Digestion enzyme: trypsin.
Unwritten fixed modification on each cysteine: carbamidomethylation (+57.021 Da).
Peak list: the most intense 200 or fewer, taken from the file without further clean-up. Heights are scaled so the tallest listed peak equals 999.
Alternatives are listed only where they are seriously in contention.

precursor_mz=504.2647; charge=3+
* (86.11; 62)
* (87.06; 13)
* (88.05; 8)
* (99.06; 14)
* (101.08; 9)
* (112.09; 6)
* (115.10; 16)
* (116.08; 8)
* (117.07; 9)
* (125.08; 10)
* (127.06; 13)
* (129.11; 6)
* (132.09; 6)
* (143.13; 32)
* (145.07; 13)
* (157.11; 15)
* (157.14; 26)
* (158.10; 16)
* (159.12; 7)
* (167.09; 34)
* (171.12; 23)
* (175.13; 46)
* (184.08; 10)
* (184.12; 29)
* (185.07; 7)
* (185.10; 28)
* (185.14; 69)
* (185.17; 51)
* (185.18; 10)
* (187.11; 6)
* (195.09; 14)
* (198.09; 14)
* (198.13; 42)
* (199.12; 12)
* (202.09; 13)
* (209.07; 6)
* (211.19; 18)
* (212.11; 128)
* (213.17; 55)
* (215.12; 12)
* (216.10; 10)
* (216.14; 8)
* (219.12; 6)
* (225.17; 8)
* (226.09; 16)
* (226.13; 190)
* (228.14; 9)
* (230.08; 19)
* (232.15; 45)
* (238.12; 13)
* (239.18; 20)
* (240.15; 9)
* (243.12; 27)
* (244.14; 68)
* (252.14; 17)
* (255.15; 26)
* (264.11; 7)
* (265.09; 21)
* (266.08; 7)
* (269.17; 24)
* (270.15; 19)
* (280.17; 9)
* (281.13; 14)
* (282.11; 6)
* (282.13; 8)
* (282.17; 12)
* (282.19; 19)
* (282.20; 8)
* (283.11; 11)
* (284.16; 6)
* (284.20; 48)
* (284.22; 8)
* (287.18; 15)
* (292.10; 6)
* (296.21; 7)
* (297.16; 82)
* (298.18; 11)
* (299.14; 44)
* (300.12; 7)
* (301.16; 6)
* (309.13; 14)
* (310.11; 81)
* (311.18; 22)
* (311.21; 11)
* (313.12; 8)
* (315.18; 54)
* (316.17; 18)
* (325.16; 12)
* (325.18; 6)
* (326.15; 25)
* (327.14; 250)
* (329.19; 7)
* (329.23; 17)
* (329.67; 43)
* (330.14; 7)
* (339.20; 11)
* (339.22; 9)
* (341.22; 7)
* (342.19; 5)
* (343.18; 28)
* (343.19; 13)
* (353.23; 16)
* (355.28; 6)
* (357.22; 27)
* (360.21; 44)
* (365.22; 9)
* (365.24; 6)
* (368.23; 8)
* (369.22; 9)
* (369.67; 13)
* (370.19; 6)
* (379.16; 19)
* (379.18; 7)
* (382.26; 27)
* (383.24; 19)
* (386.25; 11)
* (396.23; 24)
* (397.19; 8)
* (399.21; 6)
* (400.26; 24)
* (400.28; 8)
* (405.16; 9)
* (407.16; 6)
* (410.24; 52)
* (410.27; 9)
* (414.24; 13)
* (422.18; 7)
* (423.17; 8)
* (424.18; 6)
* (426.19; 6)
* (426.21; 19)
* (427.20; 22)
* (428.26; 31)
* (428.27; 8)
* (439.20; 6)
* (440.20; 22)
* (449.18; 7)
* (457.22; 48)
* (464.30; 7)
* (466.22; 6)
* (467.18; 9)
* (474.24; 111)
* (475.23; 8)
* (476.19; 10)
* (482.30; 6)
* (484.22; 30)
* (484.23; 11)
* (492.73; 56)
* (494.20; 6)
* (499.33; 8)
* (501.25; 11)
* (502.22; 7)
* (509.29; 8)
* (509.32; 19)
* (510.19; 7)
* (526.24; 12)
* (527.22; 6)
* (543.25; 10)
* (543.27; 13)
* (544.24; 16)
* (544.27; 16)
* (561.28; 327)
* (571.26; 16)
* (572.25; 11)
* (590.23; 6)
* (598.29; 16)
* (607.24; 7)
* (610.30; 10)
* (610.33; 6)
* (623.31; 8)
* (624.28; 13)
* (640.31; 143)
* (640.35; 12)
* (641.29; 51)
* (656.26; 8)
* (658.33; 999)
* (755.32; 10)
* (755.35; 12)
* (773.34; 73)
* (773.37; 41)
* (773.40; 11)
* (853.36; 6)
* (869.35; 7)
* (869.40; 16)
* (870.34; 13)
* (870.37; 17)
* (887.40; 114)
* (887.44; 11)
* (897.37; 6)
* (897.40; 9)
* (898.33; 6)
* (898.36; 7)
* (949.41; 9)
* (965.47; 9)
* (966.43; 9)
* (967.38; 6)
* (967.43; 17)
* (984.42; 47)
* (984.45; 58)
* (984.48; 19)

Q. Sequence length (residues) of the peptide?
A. The peptide has 15 residues.

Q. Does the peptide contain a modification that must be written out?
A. No, none to report.

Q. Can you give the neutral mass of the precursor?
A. 1509.772 Da. Working: subtract the proton mass 1.00728 from the m/z, then multiply by 3.

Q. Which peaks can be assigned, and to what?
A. 360.21 y3 +QGR; 474.24 y4 +N; 561.28 y5 +S; 658.33 y6 +P; 329.67 y6++; 773.34 y7 +D; 887.40 y8 +N; 984.45 y9 +P; 492.73 y9++; 357.22 b4; 428.26 b5 +A; 342.19 y3-H2O; 343.18 y3-NH3; 457.22 y4-NH3; 543.27 y5-H2O; 544.24 y5-NH3; 640.31 y6-H2O; 641.29 y6-NH3; 755.35 y7-H2O; 869.40 y8-H2O; 870.37 y8-NH3; 966.43 y9-H2O; 967.43 y9-NH3; 484.22 y9-NH3++; 339.20 b4-H2O; 410.24 b5-H2O; 509.32 b6-H2O; 400.26 a5; 282.11 int(DPS-H2O); 300.12 int(DPS); 330.14 int(SNQ); 424.18 int(PNDP); 427.20 int(PSNQ); 129.11 immonium R

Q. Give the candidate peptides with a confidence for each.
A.
* GSVIAVPNDPSNQGR [almost certain, 99%]